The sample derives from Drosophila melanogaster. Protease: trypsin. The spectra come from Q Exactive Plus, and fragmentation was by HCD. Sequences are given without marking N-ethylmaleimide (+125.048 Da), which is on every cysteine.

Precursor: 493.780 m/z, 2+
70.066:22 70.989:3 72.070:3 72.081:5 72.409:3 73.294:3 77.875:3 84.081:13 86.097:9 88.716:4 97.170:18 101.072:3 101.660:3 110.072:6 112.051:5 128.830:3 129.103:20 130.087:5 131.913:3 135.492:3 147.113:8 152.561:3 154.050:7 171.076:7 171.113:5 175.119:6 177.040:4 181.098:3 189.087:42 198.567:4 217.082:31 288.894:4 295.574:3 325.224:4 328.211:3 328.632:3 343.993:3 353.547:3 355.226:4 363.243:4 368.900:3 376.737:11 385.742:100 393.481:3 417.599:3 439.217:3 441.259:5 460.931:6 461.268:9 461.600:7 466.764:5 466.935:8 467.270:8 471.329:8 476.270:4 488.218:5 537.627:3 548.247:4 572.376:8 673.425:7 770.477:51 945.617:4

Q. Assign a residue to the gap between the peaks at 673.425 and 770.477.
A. They sit 97.052 apart, and that matches proline (P) (residue mass 97.053).

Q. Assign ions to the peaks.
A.
* 147.11 = y1+ +K
* 471.33 = y4+ +PVK
* 572.38 = y5+ +T
* 673.43 = y6+ +T
* 770.48 = y7+ +P
* 385.74 = y7++
* 217.08 = b2+ +SE
* 129.10 = y1-H2O+
* 130.09 = y1-NH3+
* 328.21 = y6-H2O++
* 376.74 = y7-H2O++
* 441.26 = y8-H2O++
* 189.09 = a2+
* 325.22 = internal PVK
* 70.07 = immonium P
* 72.08 = immonium V
* 84.08 = immonium K-NH3

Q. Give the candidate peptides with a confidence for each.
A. {"SEPTTPVKK": "almost certain"}

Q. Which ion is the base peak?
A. Identity of m/z 385.742: y7++ - the last 7 residues (PTTPVKK), charge 2+.

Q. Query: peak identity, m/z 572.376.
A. m/z 572.376 = y5+; the last 5 residues (TPVKK), charge 1+.

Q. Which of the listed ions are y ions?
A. y1, y4, y5, y6 and y7.

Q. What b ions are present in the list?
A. b2.